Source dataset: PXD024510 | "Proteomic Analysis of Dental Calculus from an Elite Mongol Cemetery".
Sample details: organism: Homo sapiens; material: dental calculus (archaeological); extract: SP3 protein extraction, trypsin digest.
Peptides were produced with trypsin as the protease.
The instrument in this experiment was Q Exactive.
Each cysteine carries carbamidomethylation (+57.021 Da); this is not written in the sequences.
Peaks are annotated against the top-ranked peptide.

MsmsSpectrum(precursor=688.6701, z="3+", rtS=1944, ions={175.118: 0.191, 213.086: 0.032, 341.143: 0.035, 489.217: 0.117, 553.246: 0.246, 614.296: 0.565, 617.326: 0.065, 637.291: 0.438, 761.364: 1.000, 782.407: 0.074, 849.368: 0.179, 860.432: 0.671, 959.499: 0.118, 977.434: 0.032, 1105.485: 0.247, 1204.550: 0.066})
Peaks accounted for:
  175.118 y1 +R
  614.296 y6
  761.364 y7 +F
  860.432 y8 +V
  959.499 y9 +V
  637.291 b6
  849.368 b8 +PD
  977.434 b9 +Q
  1105.485 b10 +Q
  1204.550 b11 +V
  213.086 int PD
  341.143 int PDQ
Putative peptide: VPNPDNPDQQVVFGTSGHR
Reliability: good
Explained intensity: 88%
Backbone bonds with an ion: 8 of 18
Order not shown by the fragments: V1-N6, P7-D8, G14-H18